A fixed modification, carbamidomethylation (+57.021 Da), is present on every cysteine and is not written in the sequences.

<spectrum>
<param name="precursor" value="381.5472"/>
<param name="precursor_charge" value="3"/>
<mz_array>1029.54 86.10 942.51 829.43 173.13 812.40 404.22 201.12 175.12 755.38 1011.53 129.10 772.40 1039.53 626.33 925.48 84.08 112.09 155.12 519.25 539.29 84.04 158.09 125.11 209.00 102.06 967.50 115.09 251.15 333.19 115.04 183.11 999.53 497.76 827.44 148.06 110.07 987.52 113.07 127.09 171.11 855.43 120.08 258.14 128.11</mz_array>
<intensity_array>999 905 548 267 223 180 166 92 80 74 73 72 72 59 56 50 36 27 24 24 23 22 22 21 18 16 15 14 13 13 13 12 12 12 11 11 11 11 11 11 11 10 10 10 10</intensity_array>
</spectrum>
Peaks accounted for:
| m/z | ion |
|---|---|
| 86.10 | imm L/I |
| 112.09 | imm R-NH3 |
| 158.09 | y1-NH3 |
| 171.11 | internal-LG |
| 173.13 | a2 |
| 175.12 | y1 |
| 183.11 | b2-H2O |
| 201.12 | b2 |
| 258.14 | internal-SLG |
| 333.19 | y3 |
| 404.22 | y4 |
| 519.25 | y5 |
| 755.38 | y7-NH3 |
| 772.40 | y7 |
| 812.40 | y8-NH3 |
| 829.43 | y8 |
| 925.48 | y9-NH3 |
| 942.51 | y9 |
| 1011.53 | y10-H2O |
| 1029.54 | y10 |
Ranking:
1. LSLGPRDAGTR 99%
Modified residues: none
Calculated mass: 1141.6204 Da
Precursor mass error: -0.5 ppm
Explained intensity: 88%
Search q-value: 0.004
From protein: Arfaptin-2 (ARFIP2, P53365)
Organism: Homo sapiens
Cleavage: one end was not made by the enzyme

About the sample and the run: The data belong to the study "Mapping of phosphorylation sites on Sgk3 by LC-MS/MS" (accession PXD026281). Derived from Homo sapiens. The study maps phosphorylation sites on recombinant human Sgk3 kinase purified from two expression hosts, insect Sf9 cells and human HEK 293T cells, to check stimulation loop, turn motif and hydrophobic motif phosphorylation. Each purified protein was digested with GluC and analysed by LC-MS/MS. Protease: Glu-C. Recorded on Q Exactive. Peaks come from MaxQuant's processed lists, in which most multiply charged fragments are given as 1+.